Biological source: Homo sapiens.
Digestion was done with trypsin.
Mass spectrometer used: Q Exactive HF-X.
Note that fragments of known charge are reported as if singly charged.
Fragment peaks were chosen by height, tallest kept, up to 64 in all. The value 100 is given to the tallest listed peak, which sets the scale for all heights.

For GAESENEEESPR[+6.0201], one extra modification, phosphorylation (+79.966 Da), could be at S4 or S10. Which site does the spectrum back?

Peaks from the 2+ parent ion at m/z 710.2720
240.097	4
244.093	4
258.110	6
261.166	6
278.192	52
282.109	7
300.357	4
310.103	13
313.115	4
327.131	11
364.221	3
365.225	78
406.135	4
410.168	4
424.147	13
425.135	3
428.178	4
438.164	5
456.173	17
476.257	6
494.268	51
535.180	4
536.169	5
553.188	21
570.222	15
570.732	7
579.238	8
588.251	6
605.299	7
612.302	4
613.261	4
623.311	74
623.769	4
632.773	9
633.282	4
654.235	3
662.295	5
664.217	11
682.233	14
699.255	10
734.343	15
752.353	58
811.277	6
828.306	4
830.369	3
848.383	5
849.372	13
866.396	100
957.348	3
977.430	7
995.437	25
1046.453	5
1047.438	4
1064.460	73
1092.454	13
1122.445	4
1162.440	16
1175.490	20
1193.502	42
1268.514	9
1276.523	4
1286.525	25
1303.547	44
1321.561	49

A modification at S4 accounts for y3 at 365.225, y5 at 623.311 and y7 at 866.396, whereas one at S10 does not. The modification lies on S4, hence GAES[+79.9663]ENEEESPR[+6.0201].

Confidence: near certain, 99%
Fragment annotation:
  240.097 b3-18
  244.093 int. EN
  258.110 b3
  261.166 y2-17
  278.192 y2
  327.131 b4-98
  365.225 y3
  456.173 b5-98
  476.257 y4-18
  494.268 y4
  570.222 b6-98
  605.299 y5-18
  623.311 y5
  632.773 y11-98^2
  633.282 y11-98^2 M+1
  699.255 b7-98
  734.343 y6-18
  752.353 y6
  828.306 b8-98
  848.383 y7-18
  849.372 y7-17
  866.396 y7
  957.348 b9-98
  977.430 y8-18
  995.437 y8
  1064.460 y9-98
  1162.440 y9
  1193.502 y10-98